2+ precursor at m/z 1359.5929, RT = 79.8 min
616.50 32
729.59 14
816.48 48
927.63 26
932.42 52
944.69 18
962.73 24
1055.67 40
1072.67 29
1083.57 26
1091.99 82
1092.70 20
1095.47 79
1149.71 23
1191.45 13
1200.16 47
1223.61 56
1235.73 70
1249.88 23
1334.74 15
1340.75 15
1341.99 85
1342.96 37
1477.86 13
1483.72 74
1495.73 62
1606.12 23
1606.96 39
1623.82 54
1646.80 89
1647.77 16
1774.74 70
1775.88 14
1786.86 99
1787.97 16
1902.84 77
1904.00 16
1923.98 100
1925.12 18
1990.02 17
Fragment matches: y5+ = 616.50, y6+ +I = 729.59, y7+ +S = 816.48, y8+ +Q = 944.69, y9+ +Q = 1072.67, y10+ +Y = 1235.73, y12+ +EM = 1495.73, y13+ +Q = 1623.82, y14+ +Y = 1786.86, y15+ +H = 1923.98, y15++ = 962.73, y17++ +MQ = 1091.99, y18++ +D = 1149.71, y19++ +T = 1200.16, y20++ +V = 1249.88, b8+ = 932.42, b9+ +Y = 1095.47, b10+ +Q = 1223.61, b12+ +EM = 1483.72, b13+ +Y = 1646.80, b14+ +Q = 1774.74, b15+ +Q = 1902.84, b16+ +S = 1990.02, b11-H2O+ = 1334.74, b13+ M+1 = 1647.77, b14+ M+1 = 1775.88, y14+ M+1 = 1787.97, b15+ M+1 = 1904.00, y15+ M+1 = 1925.12
Likeliest peptide: GYVTDMQHYQEMYQQSINEPEK
Probability correct: 99%
Modified residues: none
Molecular formula: C117H172N30O41S2
Precursor mass error: -0.9 ppm
Intensity explained: 80%
Bonds covered: 14 of 21
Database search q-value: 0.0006
From protein: Acetyl-coenzyme A synthetase 2 (ACS2, P52910)
Location: 32-53
Residues whose order the peaks leave open: G1-Y2, M6-Q7, E11-M12, N18-K22

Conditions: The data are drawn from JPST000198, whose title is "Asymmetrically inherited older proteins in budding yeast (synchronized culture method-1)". Origin (species): Saccharomyces cerevisiae. The sample: material: mother cells; treatment: alpha-factor synchronization; time: one cell cycle after G1 release; fraction: fraction 4. The proteins were cleaved with trypsin. These spectra were measured on LTQ Orbitrap. Expect fragment mass errors of up to 0.5 m/z.